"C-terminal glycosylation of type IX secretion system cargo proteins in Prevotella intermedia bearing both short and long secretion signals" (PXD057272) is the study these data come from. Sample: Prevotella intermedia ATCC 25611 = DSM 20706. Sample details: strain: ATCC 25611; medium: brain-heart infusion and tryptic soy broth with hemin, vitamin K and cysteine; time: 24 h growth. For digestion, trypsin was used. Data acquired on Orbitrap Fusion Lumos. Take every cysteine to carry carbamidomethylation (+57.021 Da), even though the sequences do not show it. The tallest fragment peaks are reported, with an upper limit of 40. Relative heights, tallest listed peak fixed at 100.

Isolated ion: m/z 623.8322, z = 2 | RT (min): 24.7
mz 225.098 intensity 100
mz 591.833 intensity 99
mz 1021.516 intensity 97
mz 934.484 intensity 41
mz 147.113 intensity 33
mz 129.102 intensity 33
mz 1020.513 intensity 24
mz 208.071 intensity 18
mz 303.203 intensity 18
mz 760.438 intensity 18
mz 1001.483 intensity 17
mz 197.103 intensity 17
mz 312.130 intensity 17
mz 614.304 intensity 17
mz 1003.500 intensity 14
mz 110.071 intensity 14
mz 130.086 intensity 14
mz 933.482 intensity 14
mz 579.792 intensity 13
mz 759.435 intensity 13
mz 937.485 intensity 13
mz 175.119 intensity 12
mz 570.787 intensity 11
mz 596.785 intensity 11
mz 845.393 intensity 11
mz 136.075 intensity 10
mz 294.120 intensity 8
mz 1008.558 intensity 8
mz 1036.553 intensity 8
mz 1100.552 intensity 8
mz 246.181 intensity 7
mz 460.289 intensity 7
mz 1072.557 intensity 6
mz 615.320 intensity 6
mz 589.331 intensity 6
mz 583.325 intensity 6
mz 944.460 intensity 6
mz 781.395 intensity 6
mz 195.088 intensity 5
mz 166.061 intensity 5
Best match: (+42.01)-RNM(+15.99)LNTGVGVK
Confidence: 0.65
Also possible: other [0.35]
Precursor neutral mass: 1245.650 Da
Identified fragments:
129.102 → y_1-H2O
130.086 → y_1-NH3
147.113 → y_1
246.181 → y_2
303.203 → y_3
591.833 → prec-CH4SO++
615.320 → prec-NH3++
781.395 → b_7-CH4SO
845.393 → b_7
937.485 → b_9-CH4SO
944.460 → b_8
1001.483 → b_9
1036.553 → b_10-CH4SO
1072.557 → a_10
1100.552 → b_10